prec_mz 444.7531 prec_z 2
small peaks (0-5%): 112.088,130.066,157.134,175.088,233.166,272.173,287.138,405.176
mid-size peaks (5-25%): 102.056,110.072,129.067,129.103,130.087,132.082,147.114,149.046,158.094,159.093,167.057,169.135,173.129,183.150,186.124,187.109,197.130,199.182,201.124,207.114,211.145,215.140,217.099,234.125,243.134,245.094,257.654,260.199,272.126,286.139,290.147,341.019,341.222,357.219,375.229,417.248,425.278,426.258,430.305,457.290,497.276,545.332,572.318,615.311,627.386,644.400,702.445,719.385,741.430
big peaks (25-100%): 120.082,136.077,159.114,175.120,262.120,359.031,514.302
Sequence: FNIPLER
How sure: 99%
Close rivals: none close
Modified residues: none | Molecular formula: C41H65N11O11 | Calculated monoisotopic mass: 887.4865 Da | Error: +5.8 ppm | Share of listed intensity explained: 39% | Bonds covered: 5 of 6 | Protein: Eukaryotic translation initiation factor 2 subunit alpha (SUI2, Q5AAU7) | Protein positions: 119-125 | Residues whose order the peaks leave open: L5-E6
Annotated peaks: 102.056 is imm. E, 112.088 is imm. R-NH3, 120.082 is imm. F, 158.094 is y1-NH3, 175.120 is y1, 234.125 is a2, 245.094 is b2-NH3, 257.654 is y4²⁺, 262.120 is b2, 287.138 is y2-NH3, 417.248 is y3, 497.276 is y4-NH3, 514.302 is y4, 627.386 is y5, 741.430 is y6

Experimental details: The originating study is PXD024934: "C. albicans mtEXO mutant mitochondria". The sample derives from Candida albicans. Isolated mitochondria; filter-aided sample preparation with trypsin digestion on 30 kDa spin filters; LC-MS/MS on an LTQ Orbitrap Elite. Sample details: material: isolated mitochondria; extract: FASP trypsin digest. Enzymatic digestion was performed using trypsin. Peptides were fragmented with HCD and the spectra were recorded on LTQ Orbitrap Elite.